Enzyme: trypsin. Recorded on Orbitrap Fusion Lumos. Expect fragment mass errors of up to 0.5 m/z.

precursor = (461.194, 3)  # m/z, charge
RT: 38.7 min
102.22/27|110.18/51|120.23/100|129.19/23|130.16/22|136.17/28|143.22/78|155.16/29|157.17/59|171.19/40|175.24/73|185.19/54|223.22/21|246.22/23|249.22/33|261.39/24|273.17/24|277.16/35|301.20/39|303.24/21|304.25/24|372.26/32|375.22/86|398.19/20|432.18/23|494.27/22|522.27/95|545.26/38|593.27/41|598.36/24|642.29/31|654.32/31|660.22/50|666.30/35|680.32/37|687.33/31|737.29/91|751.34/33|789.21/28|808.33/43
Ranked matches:
1) HYDEDEAFAER	very strong
Chemical formula: C59H80N16O23
Calculated monoisotopic mass: 1380.5582 Da
Cleavages seen: 8 of 10
Observed mass: 1380.560 Da
Peak annotations:
102.22/27 none|110.18/51 immonium H|120.23/100 immonium F|129.19/23 none|130.16/22 none|136.17/28 immonium Y|143.22/78 none|155.16/29 none|157.17/59 y1-H2O|171.19/40 none|175.24/73 y1|185.19/54 none|223.22/21 none|246.22/23 none|249.22/33 none|261.39/24 none|273.17/24 a2 or b4^2|277.16/35 none|301.20/39 b2|303.24/21 none|304.25/24 y2|372.26/32 none|375.22/86 y3|398.19/20 b3-H2O|432.18/23 none|494.27/22 none|522.27/95 y4|545.26/38 b4|593.27/41 y5|598.36/24 none|642.29/31 none|654.32/31 none|660.22/50 b5|666.30/35 none|680.32/37 none|687.33/31 none|737.29/91 none|751.34/33 none|789.21/28 b6|808.33/43 none